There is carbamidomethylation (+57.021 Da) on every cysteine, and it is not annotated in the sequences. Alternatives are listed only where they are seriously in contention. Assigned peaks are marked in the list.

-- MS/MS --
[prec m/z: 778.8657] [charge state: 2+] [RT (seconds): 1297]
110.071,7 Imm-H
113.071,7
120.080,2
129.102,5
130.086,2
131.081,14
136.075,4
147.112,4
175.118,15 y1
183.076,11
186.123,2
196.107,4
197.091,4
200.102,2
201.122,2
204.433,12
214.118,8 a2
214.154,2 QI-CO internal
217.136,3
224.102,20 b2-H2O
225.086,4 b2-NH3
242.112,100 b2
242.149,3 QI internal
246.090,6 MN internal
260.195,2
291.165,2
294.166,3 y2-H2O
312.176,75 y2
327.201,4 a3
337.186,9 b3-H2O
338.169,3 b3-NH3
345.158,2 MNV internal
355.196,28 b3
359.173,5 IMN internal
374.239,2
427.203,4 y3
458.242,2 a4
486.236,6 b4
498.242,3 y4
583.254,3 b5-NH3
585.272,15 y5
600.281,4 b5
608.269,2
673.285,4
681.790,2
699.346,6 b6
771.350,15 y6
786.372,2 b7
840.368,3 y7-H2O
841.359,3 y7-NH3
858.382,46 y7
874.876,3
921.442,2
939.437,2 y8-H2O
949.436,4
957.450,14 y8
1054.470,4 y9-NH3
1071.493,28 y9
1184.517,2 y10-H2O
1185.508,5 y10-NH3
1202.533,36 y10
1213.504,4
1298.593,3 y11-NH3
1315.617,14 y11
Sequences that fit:
- (ac)-AQIMNVSWSADHR, 70%
- anything else, 30%
Observed mass: 1555.717 Da

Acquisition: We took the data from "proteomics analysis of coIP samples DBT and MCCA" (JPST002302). The sample derives from Mus musculus. Sample conditions: genotype: wild type; treatment: anti-DBT antibody pull-down. Proteins were subjected to digestion with trypsin. Run on Q Exactive, fragmented with HCD.